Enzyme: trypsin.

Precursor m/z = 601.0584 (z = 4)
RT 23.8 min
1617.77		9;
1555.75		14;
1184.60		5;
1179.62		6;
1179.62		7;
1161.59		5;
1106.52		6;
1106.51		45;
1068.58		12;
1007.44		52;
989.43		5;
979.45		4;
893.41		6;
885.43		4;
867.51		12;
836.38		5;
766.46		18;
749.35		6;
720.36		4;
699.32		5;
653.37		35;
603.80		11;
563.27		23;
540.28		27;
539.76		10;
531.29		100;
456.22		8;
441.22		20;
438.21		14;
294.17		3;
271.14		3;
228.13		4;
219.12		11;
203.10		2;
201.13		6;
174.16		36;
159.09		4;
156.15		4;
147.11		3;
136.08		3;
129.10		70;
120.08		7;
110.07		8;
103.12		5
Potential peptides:
#1 HRGPDWSGNVVQNSTILVHER (confident)
Modifications: none; Formula: C103H161N35O32; Monoisotopic mass: 2400.2047 Da; Mass error: -0.1 ppm; Intensity explained: 44%; Cleavages seen: 12 of 20; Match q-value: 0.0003
Interpreted peaks: 1007.44 [b_9], 1106.51 [b_10], 653.37 [y_5], 563.27 [b_5], 441.22 [y_3], 766.46 [y_6], 1068.58 [y_9], 867.51 [y_7], 1617.77 [b_15-H2O], 110.07 [H immonium], 1179.62 [y_10-NH3], 749.35 [b_6], 893.41 [b_8], 989.43 [b_9-H2O], 836.38 [b_7], 159.09 [W immonium], 979.45 [a_9], 228.13 [internal VQ], 294.17 [b_2], 271.14 [internal GNV]